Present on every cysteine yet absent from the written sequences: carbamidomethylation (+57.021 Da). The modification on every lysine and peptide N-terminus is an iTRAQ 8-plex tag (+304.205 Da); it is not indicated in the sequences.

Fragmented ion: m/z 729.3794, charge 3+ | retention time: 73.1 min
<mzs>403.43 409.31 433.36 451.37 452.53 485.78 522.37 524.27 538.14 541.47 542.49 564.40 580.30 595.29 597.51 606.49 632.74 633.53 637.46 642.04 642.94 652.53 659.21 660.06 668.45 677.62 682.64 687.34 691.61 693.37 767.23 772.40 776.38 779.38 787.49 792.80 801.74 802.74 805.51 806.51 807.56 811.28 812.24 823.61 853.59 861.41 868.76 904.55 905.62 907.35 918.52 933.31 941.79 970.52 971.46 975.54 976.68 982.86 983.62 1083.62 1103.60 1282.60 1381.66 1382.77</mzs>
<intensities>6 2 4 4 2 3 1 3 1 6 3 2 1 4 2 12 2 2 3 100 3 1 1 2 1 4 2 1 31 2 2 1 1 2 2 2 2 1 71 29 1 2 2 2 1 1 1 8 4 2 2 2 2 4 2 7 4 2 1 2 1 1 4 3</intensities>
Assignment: QGFGEM[Oxidation]LQAVPLADSFR
Confidence: 0.99
Formula: C90[13C]7H152N25[15N]O29S
Monoisotopic mass: 2185.1144 Da
Precursor mass error: +0.9 ppm
Bond coverage: 9 of 16
Measured neutral mass: 2185.116 Da
Order not shown by the fragments: G2-F3, G4-M6, P11-L12, D14-R17
Peak labels:
524.27 → y4
595.29 → y5
805.51 → y7
904.55 → y8
975.54 → y9
1103.60 → y10
433.36 → b1
637.46 → b3
970.52 → b6
606.49 → b8++
642.04 → b9++
1381.66 → b10
691.61 → b10++
806.51 → y7 M+1
905.62 → y8 M+1
971.46 → b6 M+1
976.68 → y9 M+1
1382.77 → b10 M+1

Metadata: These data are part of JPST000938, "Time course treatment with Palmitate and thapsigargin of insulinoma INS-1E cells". The sample was taken from Rattus rattus. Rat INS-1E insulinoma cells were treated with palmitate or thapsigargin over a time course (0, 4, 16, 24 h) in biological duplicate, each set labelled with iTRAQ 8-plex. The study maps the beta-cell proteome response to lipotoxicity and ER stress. The sample: material: INS-1E insulinoma cells; strain: INS-1E. The proteins underwent trypsin digestion. Fragment spectra were generated by CID and measured on LTQ Orbitrap Velos. Low-resolution MS/MS; allow 0.5 m/z on fragment masses.